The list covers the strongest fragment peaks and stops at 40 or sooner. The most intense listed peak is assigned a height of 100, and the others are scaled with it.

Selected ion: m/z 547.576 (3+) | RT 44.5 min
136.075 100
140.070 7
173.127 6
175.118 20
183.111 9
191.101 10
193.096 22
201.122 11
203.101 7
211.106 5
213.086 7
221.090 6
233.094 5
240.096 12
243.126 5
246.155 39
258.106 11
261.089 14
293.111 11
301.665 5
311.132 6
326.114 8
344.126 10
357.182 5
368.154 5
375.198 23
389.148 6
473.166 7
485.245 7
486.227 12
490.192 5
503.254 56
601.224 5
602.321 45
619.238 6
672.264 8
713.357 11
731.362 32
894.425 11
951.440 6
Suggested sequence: ETMEQAGYEVQEAR - very high, 99%
Modifications: none
Cleavages seen: 9 of 13
Order taken from the database: E1-Q5
Fragment annotation: 136.075 -> imm(Y) | 503.254 -> y4 | 602.321 -> y5 | 246.155 -> y2 | 731.362 -> y6 | 375.198 -> y3 | 193.096 -> int(GY-CO) | 175.118 -> y1 | 261.089 -> int(ME) | 240.096 -> int(EQ-H2O) | 486.227 -> y4-NH3 | 258.106 -> int(EQ) | 713.357 -> y6-H2O | 293.111 -> int(YE) | 894.425 -> y7 | 344.126 -> b3-H2O | 672.264 -> b6-H2O | 213.086 -> b2-H2O | 485.245 -> y4-H2O | 473.166 -> b4-H2O | 203.101 -> a2 | 619.238 -> b5 | 951.440 -> y8 | 389.148 -> int(MEQ) | 221.090 -> int(GY) | 357.182 -> y3-H2O | 601.224 -> b5-H2O | 301.665 -> y5++ | 243.126 -> y4-H2O++ | 490.192 -> int(TMEQ) | 233.094 -> int(TM)

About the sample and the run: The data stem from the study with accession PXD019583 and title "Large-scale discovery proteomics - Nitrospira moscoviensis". Sample origin: Nitrospira moscoviensis. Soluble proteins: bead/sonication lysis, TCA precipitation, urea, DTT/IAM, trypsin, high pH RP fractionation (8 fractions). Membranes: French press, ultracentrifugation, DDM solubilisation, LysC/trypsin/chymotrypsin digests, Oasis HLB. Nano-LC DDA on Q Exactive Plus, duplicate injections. Conditions of this sample: run type: fraction series; strain: M-1; genome: NZ_CP011801.1; material: cells; medium: NOB mineral salts medium with nitrite; setting: membrane bioreactor, steady state; extract: soluble protein fraction, high pH reversed-phase fractionated; fraction: high pH fraction 1. The digesting enzyme was trypsin.